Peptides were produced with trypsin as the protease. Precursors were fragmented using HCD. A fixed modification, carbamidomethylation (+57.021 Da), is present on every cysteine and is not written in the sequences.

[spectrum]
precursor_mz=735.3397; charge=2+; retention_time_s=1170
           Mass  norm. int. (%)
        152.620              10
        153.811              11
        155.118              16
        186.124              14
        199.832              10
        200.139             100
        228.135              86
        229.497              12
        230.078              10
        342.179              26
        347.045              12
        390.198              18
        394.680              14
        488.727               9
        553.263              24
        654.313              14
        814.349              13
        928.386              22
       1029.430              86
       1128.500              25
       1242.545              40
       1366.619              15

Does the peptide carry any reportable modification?
No.

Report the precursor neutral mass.
The m/z less the proton mass (1.00728), all multiplied by 2, is 1468.665 Da.

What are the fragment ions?
390.198 [y3 +NEK], 553.263 [y4 +Y], 654.313 [y5 +T], 814.349 [y6 +C], 928.386 [y7 +N], 1029.430 [y8 +T], 1128.500 [y9 +V], 1242.545 [y10 +N], 228.135 [b2 +NL], 342.179 [b3 +N], 200.139 [a2]

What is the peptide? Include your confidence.
NLNVTNCTYNEK
Confidence in the match: secure, 99%
Not ruled out: none

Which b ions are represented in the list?
b2 and b3.

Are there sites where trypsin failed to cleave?
Count: 0.

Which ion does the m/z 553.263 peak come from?
m/z 553.263 = y4; the last 4 residues (YNEK), charge 1+.